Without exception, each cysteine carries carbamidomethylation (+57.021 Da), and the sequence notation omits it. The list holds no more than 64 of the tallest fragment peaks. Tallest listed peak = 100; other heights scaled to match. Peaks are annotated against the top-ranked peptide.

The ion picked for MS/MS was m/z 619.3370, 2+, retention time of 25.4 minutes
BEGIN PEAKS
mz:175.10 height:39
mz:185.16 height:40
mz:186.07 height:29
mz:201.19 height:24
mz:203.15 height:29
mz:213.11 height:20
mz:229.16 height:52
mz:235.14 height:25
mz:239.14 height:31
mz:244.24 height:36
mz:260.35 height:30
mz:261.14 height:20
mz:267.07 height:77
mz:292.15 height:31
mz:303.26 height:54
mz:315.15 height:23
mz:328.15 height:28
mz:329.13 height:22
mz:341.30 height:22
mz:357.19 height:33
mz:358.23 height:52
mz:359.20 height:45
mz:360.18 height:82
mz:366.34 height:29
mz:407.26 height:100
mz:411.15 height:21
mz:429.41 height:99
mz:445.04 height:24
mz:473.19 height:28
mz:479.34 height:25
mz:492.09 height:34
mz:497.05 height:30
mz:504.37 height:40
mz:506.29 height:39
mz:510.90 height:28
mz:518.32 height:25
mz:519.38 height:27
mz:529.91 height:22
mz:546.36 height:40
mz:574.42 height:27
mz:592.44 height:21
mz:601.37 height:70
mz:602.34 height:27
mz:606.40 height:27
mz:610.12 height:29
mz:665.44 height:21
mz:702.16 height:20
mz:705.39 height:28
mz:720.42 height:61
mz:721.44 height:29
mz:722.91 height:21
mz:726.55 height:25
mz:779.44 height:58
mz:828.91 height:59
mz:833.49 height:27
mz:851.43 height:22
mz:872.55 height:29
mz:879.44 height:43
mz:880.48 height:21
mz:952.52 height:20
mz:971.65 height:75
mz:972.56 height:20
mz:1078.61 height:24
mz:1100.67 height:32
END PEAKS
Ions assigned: 518.32 (y4); 872.55 (y7 +LLQ); 971.65 (y8 +V); 1100.67 (y9 +E); 267.07 (b2 +HE); 366.34 (b3 +V); 479.34 (b4 +L); 592.44 (b5 +L); 720.42 (b6 +Q); 429.41 (b7²⁺ +H); 510.90 (b8²⁺ +Y); 546.36 (b9²⁺ +A); 201.19 (y2-NH3); 574.42 (b5-H2O); 239.14 (a2); 721.44 (b6 M+1); 972.56 (y8 M+1)
Candidate: HEVLLQHYAK (secure, 99%)
PTMs: none; Molecular formula: C57H88N16O15; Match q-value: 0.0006; Stretches of unproven order: none

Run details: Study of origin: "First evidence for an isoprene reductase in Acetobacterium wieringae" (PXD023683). The sample: organism: enrichment culture (Acetobacterium wieringae and Comamonas sp.); material: cells; medium: H2/bicarbonate minimal medium; treatment: isoprene; time: 10 days. Digest: trypsin. The measurements used Orbitrap Fusion Lumos as the mass spectrometer and HCD for fragmentation. Fragments were measured at unit resolution, so match them within 0.5 m/z.